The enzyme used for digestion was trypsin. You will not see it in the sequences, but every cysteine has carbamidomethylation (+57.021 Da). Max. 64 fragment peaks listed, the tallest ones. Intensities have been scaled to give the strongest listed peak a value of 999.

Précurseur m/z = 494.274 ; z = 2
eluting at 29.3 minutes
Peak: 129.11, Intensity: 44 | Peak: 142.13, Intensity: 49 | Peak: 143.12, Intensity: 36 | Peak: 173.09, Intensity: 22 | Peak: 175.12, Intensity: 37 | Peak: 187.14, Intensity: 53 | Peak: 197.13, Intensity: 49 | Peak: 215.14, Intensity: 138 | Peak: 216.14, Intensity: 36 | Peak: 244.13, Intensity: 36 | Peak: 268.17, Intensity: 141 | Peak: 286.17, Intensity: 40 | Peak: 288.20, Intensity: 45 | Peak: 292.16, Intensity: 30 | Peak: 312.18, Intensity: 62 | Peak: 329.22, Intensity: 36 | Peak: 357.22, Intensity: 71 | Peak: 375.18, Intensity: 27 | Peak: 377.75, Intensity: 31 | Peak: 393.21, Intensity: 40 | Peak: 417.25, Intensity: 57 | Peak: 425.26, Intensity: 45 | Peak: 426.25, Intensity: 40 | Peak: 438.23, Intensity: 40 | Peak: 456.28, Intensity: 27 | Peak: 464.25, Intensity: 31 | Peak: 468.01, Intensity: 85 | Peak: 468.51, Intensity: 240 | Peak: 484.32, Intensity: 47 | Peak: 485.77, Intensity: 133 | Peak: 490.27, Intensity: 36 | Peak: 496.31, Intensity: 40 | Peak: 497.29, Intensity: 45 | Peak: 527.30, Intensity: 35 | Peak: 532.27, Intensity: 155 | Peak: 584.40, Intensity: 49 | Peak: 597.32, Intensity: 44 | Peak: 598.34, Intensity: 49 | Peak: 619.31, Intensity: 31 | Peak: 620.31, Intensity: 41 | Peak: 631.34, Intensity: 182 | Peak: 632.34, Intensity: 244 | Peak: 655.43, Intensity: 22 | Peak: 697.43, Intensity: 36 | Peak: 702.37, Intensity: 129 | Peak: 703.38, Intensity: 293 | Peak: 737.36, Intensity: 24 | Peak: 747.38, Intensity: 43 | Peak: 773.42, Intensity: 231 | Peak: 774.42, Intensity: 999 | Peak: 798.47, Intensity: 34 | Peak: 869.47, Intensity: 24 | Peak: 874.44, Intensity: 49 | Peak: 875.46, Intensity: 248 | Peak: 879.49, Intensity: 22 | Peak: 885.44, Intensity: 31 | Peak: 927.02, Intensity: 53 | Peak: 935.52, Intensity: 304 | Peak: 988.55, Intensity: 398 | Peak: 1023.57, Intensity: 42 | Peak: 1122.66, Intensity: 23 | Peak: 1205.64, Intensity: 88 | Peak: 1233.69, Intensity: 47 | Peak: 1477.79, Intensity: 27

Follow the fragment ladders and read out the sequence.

Since the precursor at m/z 494.274 has charge 2+, its neutral mass is 986.533 Da.

Stepping through the y ions from the C-terminus, beginning from water plus a proton (19.018):
y1 175.12: +156.10 = R
y2 288.20: +113.08 = L/I
y3 417.25: +129.05 = E
y4 532.27: +115.02 = D
y5 631.34: +99.07 = V
y6 702.37: +71.03 = A
y7 773.42: +71.05 = A
Interval from the last y ion to the full peptide (MH+): 214.12 = a gap consistent with L/I + T

b series | from N-terminus | start H+ (1.007):
b2 215.14: +214.13 = a gap consistent with L/I + T
b3 286.17: +71.03 = A
b4 357.22: +71.05 = A
b5 456.28: +99.06 = V

Sequence with mass gaps: <gap 214.13>AAVDELR. I and L are not distinguished.

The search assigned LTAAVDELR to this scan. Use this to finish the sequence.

LT weighs 214.132, for the gap of 214.13.
Its calculated mass is 986.540 Da, and the precursor gives 986.533.

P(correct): 99%
Annotation: 175.12 (y1); 288.20 (y2); 417.25 (y3); 532.27 (y4); 631.34 (y5); 702.37 (y6); 773.42 (y7); 874.44 (y8); 215.14 (b2); 286.17 (b3); 357.22 (b4); 456.28 (b5); 197.13 (b2-H2O); 268.17 (b3-H2O); 187.14 (a2); 329.22 (a4); 485.77 (p-NH3++); 244.13 (internal-TAA)